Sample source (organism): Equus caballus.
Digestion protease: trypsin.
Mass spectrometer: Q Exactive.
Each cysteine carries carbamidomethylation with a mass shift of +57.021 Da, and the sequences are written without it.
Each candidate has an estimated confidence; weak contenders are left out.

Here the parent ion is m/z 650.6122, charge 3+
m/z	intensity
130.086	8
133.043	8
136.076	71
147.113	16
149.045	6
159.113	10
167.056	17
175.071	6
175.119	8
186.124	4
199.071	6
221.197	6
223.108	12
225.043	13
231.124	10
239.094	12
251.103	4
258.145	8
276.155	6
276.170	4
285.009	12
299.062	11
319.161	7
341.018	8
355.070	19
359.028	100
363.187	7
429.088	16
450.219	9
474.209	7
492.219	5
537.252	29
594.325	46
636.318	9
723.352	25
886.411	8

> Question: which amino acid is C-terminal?
Lysine, K.

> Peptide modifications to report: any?
Nope.

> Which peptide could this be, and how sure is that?
EDKHYGCSSYSVSSSEK, 99%

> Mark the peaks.
130.086 → y1-NH3
133.043 → Imm-C(cam)
136.076 → Imm-Y
147.113 → y1
258.145 → y2-H2O
276.155 → y2
363.187 → y3
450.219 → y4
492.219 → b4-H2O
537.252 → y5
636.318 → y6
723.352 → y7
886.411 → y8

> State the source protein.
Cathepsin B (CTSB, A0A3Q2LB56), residues 266 to 282.

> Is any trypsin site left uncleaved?
1 missed: after K3.

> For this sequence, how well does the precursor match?
Using the theoretical m/z of 650.6109, one obtains an error of +2.0 ppm.